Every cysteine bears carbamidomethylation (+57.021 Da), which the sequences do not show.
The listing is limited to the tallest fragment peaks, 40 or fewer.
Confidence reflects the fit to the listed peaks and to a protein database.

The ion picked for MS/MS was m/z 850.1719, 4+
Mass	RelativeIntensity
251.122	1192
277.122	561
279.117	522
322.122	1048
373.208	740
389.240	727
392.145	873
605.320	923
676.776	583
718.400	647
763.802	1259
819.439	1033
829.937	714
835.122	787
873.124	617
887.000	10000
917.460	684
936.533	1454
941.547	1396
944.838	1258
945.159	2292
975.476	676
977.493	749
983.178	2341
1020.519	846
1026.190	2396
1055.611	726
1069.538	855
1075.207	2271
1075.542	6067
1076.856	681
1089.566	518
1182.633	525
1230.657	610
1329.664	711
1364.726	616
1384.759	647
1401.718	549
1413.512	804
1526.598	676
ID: [Acetyl]-MFEDSEDSCRNLVPVQRVVYNVLSELEK
How sure: probable, 90%
Modifications: acetylation on the N-terminus; Chemical formula: C146H233N39O50S2; Protein's organism: Homo sapiens; Observed mass: 3396.658 Da
Interpreted peaks:
ion	m/z
y(3)	389.240
y(5)	605.320
y(6)	718.400
y(15) 2+	887.000
y(16) 2+	936.533
y(22) 3+	873.124
y(24) 3+	945.159
y(27) 3+	1075.542
b(11)	1413.512
b(12)	1526.598
b(12) 2+	763.802
y(23)-H2O 2+	1364.726
internal-FE	277.122
internal-FED	392.145

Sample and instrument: The origin of the sample is Homo sapiens. Experimental condition: strain: U2OS; treatment: hydroxyurea; time: 24 h; extract: His10-SUMO-2 conjugate purification (denaturing). Proteins were cut into peptides with trypsin. MS/MS fragmentation: HCD.